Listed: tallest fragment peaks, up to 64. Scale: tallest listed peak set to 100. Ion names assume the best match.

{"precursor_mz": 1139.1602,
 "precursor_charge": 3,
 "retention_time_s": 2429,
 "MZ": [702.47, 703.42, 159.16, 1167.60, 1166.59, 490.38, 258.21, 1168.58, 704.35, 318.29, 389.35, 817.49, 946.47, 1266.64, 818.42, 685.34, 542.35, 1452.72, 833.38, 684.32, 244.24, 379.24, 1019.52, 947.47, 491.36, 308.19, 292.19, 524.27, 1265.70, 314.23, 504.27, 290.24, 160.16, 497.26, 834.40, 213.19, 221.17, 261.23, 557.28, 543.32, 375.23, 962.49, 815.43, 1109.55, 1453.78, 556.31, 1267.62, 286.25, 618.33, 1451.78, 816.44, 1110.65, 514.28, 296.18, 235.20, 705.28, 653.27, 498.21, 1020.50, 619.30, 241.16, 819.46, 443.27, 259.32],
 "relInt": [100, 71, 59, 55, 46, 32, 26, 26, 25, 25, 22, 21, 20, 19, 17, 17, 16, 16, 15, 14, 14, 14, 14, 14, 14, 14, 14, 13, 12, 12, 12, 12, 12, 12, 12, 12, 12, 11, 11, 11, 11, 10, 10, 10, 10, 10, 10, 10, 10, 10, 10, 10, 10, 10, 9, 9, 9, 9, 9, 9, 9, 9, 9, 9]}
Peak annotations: 261.23 = y2 +NK, 318.29 = y3 +G, 389.35 = y4 +A, 490.38 = y5 +T, 702.47 = y7 +PD, 817.49 = y8 +D, 946.47 = y9 +E, 1109.55 = y10 +Y, 1166.59 = y11 +G, 1265.70 = y12 +V, 1451.78 = y13 +W, 221.17 = b2 +YG, 308.19 = b3 +S, 542.35 = b5 +YA, 833.38 = b7 +YQ, 244.24 = y2-NH3, 290.24 = b3-H2O, 524.27 = b5-H2O, 815.43 = b7-H2O, 443.27 = a4, 159.16 = Imm-W, 491.36 = y5 isotope, 947.47 = y9 isotope
Top hit: YGSYAYQPYNENTGADGIWVGYEDPDTAGNK (very high)
Modifications: none
Elemental formula: C152H207N37O54
Calculated mass: 3414.4589 Da
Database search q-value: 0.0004
Source protein: Chitinase-like protein EN03 isoform X1 (LOC413324, A0A7M7IRR6)
Residues: 373-403
Neutral mass: 3414.459 Da
Stretches of unproven order: Y1-G2, Y4-A5, Y6-Q7, P8-I18, P25-D26, N30-K31

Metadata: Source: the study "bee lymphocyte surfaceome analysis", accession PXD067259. In terms of species, the sample is from Apis mellifera. The peptides result from digestion with trypsin. Mass spectrometer Orbitrap Exploris 240, fragmentation HCD. Expect fragment mass errors of up to 0.5 m/z.